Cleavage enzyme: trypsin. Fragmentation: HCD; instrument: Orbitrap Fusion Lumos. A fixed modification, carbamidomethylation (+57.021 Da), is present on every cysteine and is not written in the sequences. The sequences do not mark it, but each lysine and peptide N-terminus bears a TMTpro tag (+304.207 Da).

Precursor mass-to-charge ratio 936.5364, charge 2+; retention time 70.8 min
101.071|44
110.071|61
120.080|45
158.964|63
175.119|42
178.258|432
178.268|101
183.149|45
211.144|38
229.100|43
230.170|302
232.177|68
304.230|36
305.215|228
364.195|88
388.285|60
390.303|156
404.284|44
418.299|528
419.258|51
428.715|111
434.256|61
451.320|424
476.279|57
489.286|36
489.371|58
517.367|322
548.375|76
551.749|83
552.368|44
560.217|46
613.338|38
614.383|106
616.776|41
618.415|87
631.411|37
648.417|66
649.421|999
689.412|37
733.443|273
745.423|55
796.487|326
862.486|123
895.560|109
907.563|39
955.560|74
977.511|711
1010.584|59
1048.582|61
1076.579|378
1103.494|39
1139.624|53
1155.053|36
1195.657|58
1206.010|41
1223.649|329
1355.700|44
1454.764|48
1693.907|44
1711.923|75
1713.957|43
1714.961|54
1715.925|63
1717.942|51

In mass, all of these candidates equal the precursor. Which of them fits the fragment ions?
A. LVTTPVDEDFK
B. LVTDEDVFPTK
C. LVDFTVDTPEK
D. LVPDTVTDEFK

Choice B (LVTDEDVFPTK).

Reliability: firm, 99%
Peak labels: 120.080: immonium F, 305.215: whole tag, 390.303: a1+, 418.299: b1+, 451.320: y1+, 489.371: a2+, 517.367: b2+, 552.368: y2+, 618.415: b3+, 631.411: y3-H2O+, 649.421: y3+, 733.443: b4+, 796.487: y4+, 862.486: b5+, 895.560: y5+, 977.511: b6+, 1010.584: y6+, 1048.582: a7+, 1076.579: b7+, 1139.624: y7+, 1195.657: a8+, 1223.649: b8+, 1355.700: y9+, 1454.764: y10+